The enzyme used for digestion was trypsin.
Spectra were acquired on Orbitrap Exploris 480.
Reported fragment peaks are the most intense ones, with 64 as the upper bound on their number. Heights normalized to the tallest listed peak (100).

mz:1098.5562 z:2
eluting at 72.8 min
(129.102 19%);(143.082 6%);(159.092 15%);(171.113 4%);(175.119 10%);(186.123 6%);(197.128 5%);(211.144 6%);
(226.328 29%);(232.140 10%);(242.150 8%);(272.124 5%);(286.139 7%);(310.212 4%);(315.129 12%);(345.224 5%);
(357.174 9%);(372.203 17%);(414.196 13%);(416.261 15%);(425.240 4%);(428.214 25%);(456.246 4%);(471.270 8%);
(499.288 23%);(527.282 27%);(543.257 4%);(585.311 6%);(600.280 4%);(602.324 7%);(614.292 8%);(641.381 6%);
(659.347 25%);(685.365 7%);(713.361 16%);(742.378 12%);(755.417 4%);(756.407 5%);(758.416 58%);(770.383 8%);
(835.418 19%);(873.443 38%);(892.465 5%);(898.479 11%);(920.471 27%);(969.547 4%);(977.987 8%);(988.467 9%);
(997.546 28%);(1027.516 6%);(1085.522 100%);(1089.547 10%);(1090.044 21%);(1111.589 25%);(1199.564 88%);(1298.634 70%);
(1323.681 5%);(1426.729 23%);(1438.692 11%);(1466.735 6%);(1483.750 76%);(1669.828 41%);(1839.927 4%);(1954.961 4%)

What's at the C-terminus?
R, arginine.

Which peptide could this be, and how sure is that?
1. AAVN(deam)GLWGKVNPDDVGGEALGR [near certain]

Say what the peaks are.
175.119 [y1+ +R], 232.140 [y2+ +G], 345.224 [y3+ +L], 416.261 [y4+ +A], 602.324 [y6+ +GE], 659.347 [y7+ +G], 758.416 [y8+ +V], 873.443 [y9+ +D], 988.467 [y10+ +D], 1085.522 [y11+ +P], 1199.564 [y12+ +N], 1298.634 [y13+ +V], 1426.729 [y14+ +K], 1483.750 [y15+ +G], 742.378 [y15++], 1669.828 [y16+ +W], 835.418 [y16++], 1839.927 [y18+ +GL], 920.471 [y18++], 1954.961 [y19+ +N(deam)], 977.987 [y19++], 1027.516 [y20++ +V], 143.082 [b2+ +AA], 242.150 [b3+ +V], 357.174 [b4+ +N(deam)], 414.196 [b5+ +G], 527.282 [b6+ +L], 713.361 [b7+ +W], 770.383 [b8+ +G], 898.479 [b9+ +K], 997.546 [b10+ +V], 1111.589 [b11+ +N], 1438.692 [b14+ +PDD], 1466.735 [y15-NH3+], 499.288 [a6+], 685.365 [a7+], 969.547 [a10+], 1089.547 [prec-H2O++], 1090.044 [prec-NH3++], 171.113 [internal-AV], 186.123 [internal-GK], 272.124 [internal-VN(deam)G], 286.139 [internal-AVN(deam)], 315.129 [internal-GGEA], 372.203 [internal-WGK], 471.270 [internal-WGKV], 159.092 [imm(W)]